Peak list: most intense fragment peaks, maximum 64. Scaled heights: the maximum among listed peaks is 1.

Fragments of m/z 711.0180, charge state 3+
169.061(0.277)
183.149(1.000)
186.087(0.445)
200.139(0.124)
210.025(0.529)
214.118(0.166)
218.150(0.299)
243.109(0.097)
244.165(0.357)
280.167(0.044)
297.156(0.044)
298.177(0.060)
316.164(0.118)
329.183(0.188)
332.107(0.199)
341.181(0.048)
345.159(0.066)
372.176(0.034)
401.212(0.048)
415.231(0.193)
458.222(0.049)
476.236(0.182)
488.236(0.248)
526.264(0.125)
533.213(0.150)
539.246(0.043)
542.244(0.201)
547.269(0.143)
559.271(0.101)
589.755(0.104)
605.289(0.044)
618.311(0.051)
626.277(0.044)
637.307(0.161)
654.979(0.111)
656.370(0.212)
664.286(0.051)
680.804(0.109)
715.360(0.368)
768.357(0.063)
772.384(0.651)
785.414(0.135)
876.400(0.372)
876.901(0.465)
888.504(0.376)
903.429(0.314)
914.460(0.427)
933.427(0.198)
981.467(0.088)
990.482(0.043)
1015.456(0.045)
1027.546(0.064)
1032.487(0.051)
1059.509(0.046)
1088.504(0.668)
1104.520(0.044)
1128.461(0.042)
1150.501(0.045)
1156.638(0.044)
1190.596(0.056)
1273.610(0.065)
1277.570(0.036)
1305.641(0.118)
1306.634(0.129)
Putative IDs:
  GQGQGQAAKDYIEELQGNPK 99%
Mods: none | Calculated mass: 2130.0342 Da | Explained intensity: 24% | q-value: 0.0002 | Protein match: Apolipoprotein A-II (LOC106605687, A0A1S3RYP1) | Measured neutral mass: 2130.032 Da | Stretches of unproven order: G1-Q2, Q4-K9, L15-Q16, G17-N18, P19-K20
Assignments:
169.061 → b2-17
186.087 → b2
243.109 → b3
244.165 → y2
341.181 → y3-17
372.176 → int(IEE)
415.231 → y4
526.264 → y5-17
656.370 → y6
785.414 → y7
914.460 → y8
1027.546 → y9
1104.520 → b11
1190.596 → y10
1305.641 → y11
1306.634 → y11 isotope

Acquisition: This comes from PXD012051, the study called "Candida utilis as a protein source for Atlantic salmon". The biological source of the sample is Salmo salar. Sample conditions: material: blood plasma. Protease used: trypsin. MS instrument: Q Exactive.